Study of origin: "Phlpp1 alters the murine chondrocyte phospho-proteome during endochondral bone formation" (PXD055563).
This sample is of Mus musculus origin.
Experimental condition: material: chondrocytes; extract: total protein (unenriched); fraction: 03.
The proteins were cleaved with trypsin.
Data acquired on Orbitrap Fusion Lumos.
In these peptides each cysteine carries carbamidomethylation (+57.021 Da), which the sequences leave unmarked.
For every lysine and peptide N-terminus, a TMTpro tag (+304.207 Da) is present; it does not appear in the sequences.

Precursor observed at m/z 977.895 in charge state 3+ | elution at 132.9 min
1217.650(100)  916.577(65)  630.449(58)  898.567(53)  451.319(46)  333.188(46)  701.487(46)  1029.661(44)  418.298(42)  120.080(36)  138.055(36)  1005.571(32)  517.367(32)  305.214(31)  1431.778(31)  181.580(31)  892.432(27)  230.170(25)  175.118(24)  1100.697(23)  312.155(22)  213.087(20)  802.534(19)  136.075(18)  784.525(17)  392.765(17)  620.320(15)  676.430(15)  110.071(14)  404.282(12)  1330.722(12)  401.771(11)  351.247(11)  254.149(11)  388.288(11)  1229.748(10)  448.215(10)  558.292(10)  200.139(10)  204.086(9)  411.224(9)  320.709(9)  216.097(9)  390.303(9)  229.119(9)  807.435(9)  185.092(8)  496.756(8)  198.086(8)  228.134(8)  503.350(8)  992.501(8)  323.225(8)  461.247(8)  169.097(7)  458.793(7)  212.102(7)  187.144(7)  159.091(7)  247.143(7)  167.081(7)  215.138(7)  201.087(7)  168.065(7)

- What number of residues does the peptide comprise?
  25 residues in total.

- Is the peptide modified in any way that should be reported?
  The answer is no.

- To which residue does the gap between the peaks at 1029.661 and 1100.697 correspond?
  Peak-to-peak difference 71.036; matches alanine (A), residue mass 71.037.

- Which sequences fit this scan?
  IVLATNIAETGITIPDVVFVIDTGR
P(correct): 99%

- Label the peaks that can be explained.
  F immonium 120.080, y1 175.118, PD-CO internal 185.092, IT-CO internal 187.144, NI-CO internal 200.139, AE internal 201.087, PD internal 213.087, IT internal 215.138, y4-NH3^2 216.097, NI internal 228.134, ID internal 229.119, VF internal 247.143, intact tag 305.214, PDV internal 312.155, y3 333.188, a1 390.303, PDVV internal 411.224, b1 418.298, y4 448.215, b2 517.367, PDVVF internal 558.292, b3 630.449, b4 701.487, b5-H2O 784.525, b5 802.534, y7 807.435, b6-H2O 898.567, b6 916.577, y9 1005.571, b7 1029.661, b8 1100.697, y11 1217.650, b9 1229.748, y12 1330.722, y13 1431.778

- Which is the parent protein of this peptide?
  ATP-dependent RNA helicase DHX29 (Dhx29, Q6PGC1), residues 925 to 949.